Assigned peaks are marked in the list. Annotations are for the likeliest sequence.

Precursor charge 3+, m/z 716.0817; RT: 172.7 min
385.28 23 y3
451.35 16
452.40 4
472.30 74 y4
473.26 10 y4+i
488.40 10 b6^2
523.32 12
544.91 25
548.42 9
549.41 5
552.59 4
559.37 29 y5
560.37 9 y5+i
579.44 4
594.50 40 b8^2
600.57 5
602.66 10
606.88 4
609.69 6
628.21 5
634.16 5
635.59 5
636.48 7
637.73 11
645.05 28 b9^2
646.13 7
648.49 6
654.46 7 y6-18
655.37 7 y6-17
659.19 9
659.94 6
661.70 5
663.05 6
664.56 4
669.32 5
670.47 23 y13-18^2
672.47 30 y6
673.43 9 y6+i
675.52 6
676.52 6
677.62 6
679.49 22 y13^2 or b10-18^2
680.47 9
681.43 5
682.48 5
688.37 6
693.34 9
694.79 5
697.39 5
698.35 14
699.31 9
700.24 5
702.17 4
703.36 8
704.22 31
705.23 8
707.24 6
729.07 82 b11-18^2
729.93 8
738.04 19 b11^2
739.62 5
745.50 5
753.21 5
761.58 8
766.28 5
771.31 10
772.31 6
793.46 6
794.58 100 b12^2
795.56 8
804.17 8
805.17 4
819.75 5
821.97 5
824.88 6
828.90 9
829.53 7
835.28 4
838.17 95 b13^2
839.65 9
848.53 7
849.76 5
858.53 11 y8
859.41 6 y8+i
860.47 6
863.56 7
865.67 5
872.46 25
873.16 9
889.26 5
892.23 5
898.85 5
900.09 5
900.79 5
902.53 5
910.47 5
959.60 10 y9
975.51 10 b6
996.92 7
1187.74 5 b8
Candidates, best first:
1) (+304.21)-LEEIADLVTSVLSSPIR (0.99)
Modified residues: a TMTpro tag on the N-terminus | Chemical formula: C89[13C]7H165N21[15N]2O31 | Monoisotopic mass: 2145.2217 Da | Intensity explained: 54% | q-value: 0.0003 | Protein: Serine/threonine-protein phosphatase 4 regulatory subunit 3B (PPP4R3B, Q5MIZ7) | Neutral mass: 2145.223 Da | Residues whose order the peaks leave open: L1-D6, L7-V8, S10-V11, P15-R17

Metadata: Sample organism: Homo sapiens. Sample details: strain: HEK293T; material: cultured cells; extract: AHA-labelled newly synthesized proteins, streptavidin enrichment. Digestion of the proteins employed trypsin. Mass spectrometer Orbitrap Fusion Lumos, fragmentation CID. MS2 resolution: low (0.5 m/z tolerance).